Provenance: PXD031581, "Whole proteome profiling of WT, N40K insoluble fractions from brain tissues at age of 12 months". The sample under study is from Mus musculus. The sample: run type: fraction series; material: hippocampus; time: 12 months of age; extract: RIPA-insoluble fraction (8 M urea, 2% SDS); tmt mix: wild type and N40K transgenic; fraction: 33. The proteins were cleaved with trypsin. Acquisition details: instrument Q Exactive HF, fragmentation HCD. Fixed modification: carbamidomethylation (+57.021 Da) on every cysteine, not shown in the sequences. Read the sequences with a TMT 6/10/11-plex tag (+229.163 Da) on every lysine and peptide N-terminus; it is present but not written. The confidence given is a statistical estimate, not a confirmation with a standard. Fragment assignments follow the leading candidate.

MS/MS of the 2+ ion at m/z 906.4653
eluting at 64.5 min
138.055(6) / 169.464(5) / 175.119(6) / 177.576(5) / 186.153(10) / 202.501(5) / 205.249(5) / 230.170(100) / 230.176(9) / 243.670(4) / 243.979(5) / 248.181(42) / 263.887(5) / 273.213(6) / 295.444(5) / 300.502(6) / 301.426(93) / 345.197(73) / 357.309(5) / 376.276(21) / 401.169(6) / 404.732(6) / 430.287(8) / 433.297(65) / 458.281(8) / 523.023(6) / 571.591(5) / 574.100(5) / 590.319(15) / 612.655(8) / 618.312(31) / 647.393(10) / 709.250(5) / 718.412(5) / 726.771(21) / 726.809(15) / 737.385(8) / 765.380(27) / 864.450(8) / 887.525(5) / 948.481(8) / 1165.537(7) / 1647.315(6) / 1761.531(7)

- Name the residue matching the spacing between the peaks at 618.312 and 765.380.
  The gap comes to 147.068. The residue that fits is phenylalanine (F), residue mass 147.068.

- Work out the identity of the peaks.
  230.17 = cleaved tag, 345.20 = b1, 376.28 = y1, 401.17 = int VGED, 430.29 = a2, 433.30 = y2, 458.28 = b2, 590.32 = a3, 618.31 = b3, 647.39 = y4, 737.39 = a4, 765.38 = b4, 864.45 = b5, 948.48 = y7, 1165.54 = b8

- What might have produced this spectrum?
  DLCFVGEDVDGK - confident

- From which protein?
  CTP synthase 2 (Ctps2, P70303), residues 496 to 507.

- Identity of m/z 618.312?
  m/z 618.312, ion b3, the first 3 residues (DLC), charge 1+.

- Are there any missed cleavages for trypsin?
  It has none.